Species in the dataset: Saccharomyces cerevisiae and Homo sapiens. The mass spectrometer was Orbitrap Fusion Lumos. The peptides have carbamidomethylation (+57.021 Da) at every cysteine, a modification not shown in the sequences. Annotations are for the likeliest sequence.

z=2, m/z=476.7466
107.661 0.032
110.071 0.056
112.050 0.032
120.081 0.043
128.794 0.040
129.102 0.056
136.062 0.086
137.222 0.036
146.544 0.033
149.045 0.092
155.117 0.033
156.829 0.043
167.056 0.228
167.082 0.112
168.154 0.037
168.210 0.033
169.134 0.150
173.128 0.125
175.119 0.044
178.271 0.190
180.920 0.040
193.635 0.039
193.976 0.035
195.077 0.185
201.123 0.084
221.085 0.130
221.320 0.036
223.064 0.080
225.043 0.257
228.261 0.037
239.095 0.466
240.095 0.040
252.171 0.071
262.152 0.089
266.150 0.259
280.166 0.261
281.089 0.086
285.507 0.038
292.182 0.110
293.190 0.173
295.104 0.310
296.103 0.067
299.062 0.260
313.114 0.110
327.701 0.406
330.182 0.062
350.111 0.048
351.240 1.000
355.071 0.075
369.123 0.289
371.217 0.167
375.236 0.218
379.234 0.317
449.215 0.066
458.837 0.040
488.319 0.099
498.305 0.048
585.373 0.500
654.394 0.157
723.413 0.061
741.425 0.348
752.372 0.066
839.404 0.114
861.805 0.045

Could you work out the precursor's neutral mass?
951.479 Da, calculated as (m/z − 1.00728) × 2.

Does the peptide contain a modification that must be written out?
Yes. To be listed: phosphorylation on S3.

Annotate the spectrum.
585.373: y5; 327.701: y6-H3PO4++; 741.425: y7-H3PO4; 375.236: y3; 293.190: y5++; 371.217: y7-H3PO4++; 654.394: y6-H3PO4; 173.128: a2; 839.404: y7; 488.319: y4; 262.152: y2; 201.123: b2; 752.372: y6; 350.111: b3-H2O; 175.119: y1

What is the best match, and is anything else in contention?
ISS[+79.9663]PLLSR, 0.99

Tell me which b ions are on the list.
b2.